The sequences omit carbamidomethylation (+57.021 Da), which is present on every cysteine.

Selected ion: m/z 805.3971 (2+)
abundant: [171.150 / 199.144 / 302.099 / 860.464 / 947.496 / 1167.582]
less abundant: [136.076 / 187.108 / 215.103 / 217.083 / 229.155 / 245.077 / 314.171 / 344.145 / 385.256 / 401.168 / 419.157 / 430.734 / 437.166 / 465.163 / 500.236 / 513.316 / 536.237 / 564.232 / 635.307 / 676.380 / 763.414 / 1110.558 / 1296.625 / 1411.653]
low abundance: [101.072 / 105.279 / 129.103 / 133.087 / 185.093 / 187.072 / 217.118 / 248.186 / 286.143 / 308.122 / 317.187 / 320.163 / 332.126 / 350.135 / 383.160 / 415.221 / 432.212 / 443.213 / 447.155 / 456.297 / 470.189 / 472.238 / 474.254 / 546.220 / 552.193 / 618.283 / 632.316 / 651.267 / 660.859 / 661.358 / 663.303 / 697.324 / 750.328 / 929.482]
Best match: VVDEGYSPSYGARPL
Match confidence: high
Modifications: none
Chemical formula: C72H108N18O24
Calculated monoisotopic mass: 1608.7784 Da
Mass error: +0.8 ppm
Share of listed intensity explained: 88%
Bonds covered: 12 of 14
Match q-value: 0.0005
Observed mass: 1608.780 Da
Specificity: one end was not made by the enzyme
Interpreted peaks:
860.464  y(8)
171.150  a(2)
947.496  y(9)
1167.582  y(11)
199.144  b(2)
302.099  DEG internal
314.171  b(3)
1411.653  y(13)
245.077  DE internal
1110.558  y(10)
513.316  y(5)
229.155  y(2)
136.076  Imm-Y
1296.625  y(12)
465.163  DEGY internal
401.168  VDEG internal
437.166  EGYS internal
187.108  VD-CO internal
215.103  VD internal
676.380  y(6)
763.414  y(7)
344.145  VDE internal
385.256  y(3)
430.734  y(8) 2+
217.083  DE-CO internal
500.236  b(5)
635.307  a(6)
415.221  a(4)
632.316  PSYGAR internal
350.135  EGY internal
474.254  y(9) 2+
443.213  b(4)
187.072  EG internal
750.328  b(7)
332.126  EGY-H2O internal
456.297  y(4)
185.093  SP internal
663.303  b(6)
929.482  y(9)-H2O
472.238  a(5)
697.324  y(13)-H2O 2+

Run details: Sample organism: Marchantia polymorpha. Streptavidin or Myc-Trap pulldown, on-bead trypsin digestion, stage-tip desalting; nanoLC C18 (EASY-nLC) coupled to Q Exactive (Plus), DDA Top10/Top15 HCD. Proteolysis was carried out with trypsin. Acquired on Q Exactive with HCD.